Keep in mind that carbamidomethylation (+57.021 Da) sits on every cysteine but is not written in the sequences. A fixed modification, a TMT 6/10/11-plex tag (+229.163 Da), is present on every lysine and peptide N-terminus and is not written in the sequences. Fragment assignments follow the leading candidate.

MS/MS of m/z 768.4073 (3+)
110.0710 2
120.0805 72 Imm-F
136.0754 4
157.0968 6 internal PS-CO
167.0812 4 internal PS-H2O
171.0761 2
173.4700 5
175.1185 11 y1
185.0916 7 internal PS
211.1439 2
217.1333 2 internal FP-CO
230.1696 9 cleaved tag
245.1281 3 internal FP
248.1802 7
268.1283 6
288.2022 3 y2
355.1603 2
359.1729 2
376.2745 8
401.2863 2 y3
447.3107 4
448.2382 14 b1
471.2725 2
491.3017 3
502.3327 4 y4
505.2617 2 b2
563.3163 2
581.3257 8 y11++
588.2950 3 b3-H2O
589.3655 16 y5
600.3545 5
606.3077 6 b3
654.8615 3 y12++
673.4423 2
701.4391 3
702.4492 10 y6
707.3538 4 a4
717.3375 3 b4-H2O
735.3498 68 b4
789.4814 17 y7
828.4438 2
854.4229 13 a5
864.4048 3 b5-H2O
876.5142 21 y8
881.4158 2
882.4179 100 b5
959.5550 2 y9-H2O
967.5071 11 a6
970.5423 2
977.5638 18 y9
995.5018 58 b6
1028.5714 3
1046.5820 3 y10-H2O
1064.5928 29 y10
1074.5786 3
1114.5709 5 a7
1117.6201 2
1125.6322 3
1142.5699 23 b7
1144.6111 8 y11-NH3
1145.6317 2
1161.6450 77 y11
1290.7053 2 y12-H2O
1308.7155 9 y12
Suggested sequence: W[Dioxidation]GTEFIFPSTSSISTLIR (prob. 90%)
Modifications: dioxidation on W1
Formula: C103[13C]4H164N23[15N]O32
Precursor error: -2.1 ppm
Intensity explained: 89%
Taxon: Chaetomium thermophilum
Neutral mass: 2302.200 Da

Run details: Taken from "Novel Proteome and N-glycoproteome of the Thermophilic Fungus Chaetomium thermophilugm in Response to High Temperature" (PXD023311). This one is from Thermochaetoides thermophila. Sample conditions: strain: CGMCC 3.17990; material: mycelium; medium: CCM medium; time: 3 days growth; temperature: 30, 50 and 55 °C mixed in one TMT set; fraction: 8. Peptides were generated by digestion with trypsin. Tandem mass spectra were obtained on Q Exactive Plus by means of HCD fragmentation.